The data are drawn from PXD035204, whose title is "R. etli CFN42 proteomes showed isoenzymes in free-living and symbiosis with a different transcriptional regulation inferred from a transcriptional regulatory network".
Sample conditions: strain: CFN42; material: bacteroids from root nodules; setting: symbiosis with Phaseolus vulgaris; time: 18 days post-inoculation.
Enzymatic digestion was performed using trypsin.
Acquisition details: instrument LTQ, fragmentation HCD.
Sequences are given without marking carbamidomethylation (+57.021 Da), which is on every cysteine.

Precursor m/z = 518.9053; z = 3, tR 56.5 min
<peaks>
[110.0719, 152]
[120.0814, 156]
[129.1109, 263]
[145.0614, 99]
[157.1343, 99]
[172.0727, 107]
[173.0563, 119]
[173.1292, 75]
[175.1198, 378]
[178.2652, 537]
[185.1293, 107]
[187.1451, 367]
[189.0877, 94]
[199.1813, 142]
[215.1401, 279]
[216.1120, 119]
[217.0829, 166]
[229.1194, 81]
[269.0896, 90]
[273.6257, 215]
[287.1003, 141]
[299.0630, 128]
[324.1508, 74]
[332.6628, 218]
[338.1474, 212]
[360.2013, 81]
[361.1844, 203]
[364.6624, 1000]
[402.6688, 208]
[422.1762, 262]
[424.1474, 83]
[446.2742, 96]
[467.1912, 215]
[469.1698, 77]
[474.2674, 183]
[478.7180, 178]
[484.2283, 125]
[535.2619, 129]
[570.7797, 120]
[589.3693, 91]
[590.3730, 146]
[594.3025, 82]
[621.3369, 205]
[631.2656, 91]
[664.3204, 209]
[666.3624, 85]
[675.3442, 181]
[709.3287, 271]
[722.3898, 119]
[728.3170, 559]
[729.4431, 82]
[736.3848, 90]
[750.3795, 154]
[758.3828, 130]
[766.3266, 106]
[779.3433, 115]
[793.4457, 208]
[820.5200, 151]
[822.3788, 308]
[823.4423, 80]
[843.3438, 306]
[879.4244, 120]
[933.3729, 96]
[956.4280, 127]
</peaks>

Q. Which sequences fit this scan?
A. DGNQALIDPM[Oxidation]GHDR, 0.99

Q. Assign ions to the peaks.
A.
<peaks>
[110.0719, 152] imm. H
[120.0814, 156] n/a
[129.1109, 263] n/a
[145.0614, 99] a2
[157.1343, 99] n/a
[172.0727, 107] n/a
[173.0563, 119] b2
[173.1292, 75] n/a
[175.1198, 378] y1
[178.2652, 537] n/a
[185.1293, 107] n/a
[187.1451, 367] n/a
[189.0877, 94] n/a
[199.1813, 142] n/a
[215.1401, 279] n/a
[216.1120, 119] n/a
[217.0829, 166] n/a
[229.1194, 81] n/a
[269.0896, 90] b3-H2O
[273.6257, 215] n/a
[287.1003, 141] b3
[299.0630, 128] n/a
[324.1508, 74] n/a
[332.6628, 218] y6-CH4SO++
[338.1474, 212] n/a
[360.2013, 81] n/a
[361.1844, 203] n/a
[364.6624, 1000] y6++
[402.6688, 208] n/a
[422.1762, 262] y7++
[424.1474, 83] n/a
[446.2742, 96] n/a
[467.1912, 215] n/a
[469.1698, 77] b5-NH3
[474.2674, 183] n/a
[478.7180, 178] y8++
[484.2283, 125] y4
[535.2619, 129] y9++
[570.7797, 120] y10++
[589.3693, 91] n/a
[590.3730, 146] n/a
[594.3025, 82] n/a
[621.3369, 205] n/a
[631.2656, 91] y5
[664.3204, 209] y6-CH4SO
[666.3624, 85] n/a
[675.3442, 181] n/a
[709.3287, 271] n/a
[722.3898, 119] n/a
[728.3170, 559] y6
[729.4431, 82] n/a
[736.3848, 90] n/a
[750.3795, 154] n/a
[758.3828, 130] n/a
[766.3266, 106] n/a
[779.3433, 115] y7-CH4SO
[793.4457, 208] n/a
[820.5200, 151] n/a
[822.3788, 308] n/a
[823.4423, 80] n/a
[843.3438, 306] y7
[879.4244, 120] n/a
[933.3729, 96] n/a
[956.4280, 127] y8
</peaks>

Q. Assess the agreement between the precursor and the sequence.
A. Taking 518.9037 as the calculated m/z, the error equals +3.1 ppm.

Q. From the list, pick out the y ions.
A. y1, y4, y5, y6, y7, y8, y9 and y10.